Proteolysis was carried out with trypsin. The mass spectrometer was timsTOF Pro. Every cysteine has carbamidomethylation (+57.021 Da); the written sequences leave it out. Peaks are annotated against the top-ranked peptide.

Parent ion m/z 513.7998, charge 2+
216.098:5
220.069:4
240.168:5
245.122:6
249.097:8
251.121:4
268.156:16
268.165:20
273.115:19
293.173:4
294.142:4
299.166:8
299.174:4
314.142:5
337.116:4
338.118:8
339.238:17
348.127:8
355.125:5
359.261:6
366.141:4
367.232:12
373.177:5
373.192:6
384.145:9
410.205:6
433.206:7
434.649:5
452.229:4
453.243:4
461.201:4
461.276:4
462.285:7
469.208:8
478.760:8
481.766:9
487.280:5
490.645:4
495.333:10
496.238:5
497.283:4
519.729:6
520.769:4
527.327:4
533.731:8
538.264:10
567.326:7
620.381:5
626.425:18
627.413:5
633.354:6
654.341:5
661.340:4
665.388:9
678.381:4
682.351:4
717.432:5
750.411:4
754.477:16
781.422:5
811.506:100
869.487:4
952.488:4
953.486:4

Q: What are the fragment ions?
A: y8 at 811.506 | internal-IPG at 268.165 | b3 at 273.115 | y6 at 626.425 | y7 at 754.477 | internal-PGLV at 367.232 | b4-NH3 at 384.145 | a3 at 245.122 | y3 at 359.261 | b8 at 781.422 | b2 at 216.098 | internal-GQI at 299.174

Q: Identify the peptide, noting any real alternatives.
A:
1) SQGQIPGLVK, 0.95